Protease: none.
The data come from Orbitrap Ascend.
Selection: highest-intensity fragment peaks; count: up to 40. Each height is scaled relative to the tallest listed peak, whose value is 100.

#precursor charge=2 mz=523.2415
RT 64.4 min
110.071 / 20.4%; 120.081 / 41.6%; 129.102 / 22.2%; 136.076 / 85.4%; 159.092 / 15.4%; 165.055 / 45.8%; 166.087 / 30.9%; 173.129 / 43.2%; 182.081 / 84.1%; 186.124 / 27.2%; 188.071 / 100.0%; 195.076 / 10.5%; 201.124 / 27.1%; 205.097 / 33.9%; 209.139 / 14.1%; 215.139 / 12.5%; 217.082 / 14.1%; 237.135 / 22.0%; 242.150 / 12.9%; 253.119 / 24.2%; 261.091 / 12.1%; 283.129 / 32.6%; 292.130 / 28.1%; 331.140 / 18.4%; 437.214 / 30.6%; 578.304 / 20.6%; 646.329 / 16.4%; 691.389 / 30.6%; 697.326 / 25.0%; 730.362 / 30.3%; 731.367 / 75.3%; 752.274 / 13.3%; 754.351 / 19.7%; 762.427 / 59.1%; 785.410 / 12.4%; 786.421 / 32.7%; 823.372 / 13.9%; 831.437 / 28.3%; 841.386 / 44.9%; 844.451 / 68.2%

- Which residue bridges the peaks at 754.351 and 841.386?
  The spacing comes out at 87.035. That corresponds to serine (S), residue mass 87.032.

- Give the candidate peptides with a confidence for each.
  HVAEPYGSW
Reliability: confident, 99%

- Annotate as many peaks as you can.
  205.10 = y1, 292.13 = y2, 237.14 = b2, 437.21 = b4, 697.33 = b6, 754.35 = b7, 841.39 = b8, 331.14 = y3-H2O, 823.37 = b8-H2O, 209.14 = a2, 110.07 = imm H, 136.08 = imm Y, 159.09 = imm W